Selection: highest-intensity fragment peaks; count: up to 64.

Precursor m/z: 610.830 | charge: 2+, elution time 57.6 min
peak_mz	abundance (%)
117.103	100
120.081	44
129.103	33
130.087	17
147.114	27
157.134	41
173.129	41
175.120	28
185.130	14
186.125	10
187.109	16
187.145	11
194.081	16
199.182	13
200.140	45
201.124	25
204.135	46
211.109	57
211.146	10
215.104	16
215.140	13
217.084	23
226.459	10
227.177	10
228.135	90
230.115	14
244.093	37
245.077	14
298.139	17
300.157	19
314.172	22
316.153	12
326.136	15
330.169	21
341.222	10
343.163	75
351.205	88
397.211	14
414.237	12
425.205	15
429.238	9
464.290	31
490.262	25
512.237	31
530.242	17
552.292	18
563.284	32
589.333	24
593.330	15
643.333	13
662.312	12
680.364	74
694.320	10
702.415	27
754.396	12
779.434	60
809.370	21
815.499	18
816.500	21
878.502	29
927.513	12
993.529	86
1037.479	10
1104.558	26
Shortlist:
* VQDVVSEIFGK	99%
Modifications: none
Chemical formula: C55H89N13O18
Bond coverage: 9 of 10
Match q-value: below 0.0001
Measured neutral mass: 1219.645 Da
Interpreted peaks:
- 120.081: Imm-F
- 129.103: y1-H2O+
- 130.087: y1-NH3+
- 147.114: y1+
- 186.125: y2-H2O+
- 187.109: y2-NH3+
- 200.140: a2+
- 204.135: y2+
- 211.109: b2-NH3+
- 215.104: internal-DV
- 217.084: internal-SE
- 228.135: b2+
- 244.093: internal-QD
- 298.139: internal-VSE-H2O
- 314.172: internal-DVV
- 316.153: internal-VSE
- 326.136: b3-NH3+
- 330.169: internal-SEI
- 343.163: b3+
- 351.205: y3+
- 425.205: b4-NH3+
- 429.238: internal-VSEI
- 464.290: y4+
- 552.292: y10-H2O++
- 593.330: y5+
- 680.364: y6+
- 779.434: y7+
- 878.502: y8+
- 993.529: y9+
- 1104.558: y10-NH3+

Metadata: The peptides result from digestion with trypsin. Frag. method: HCD.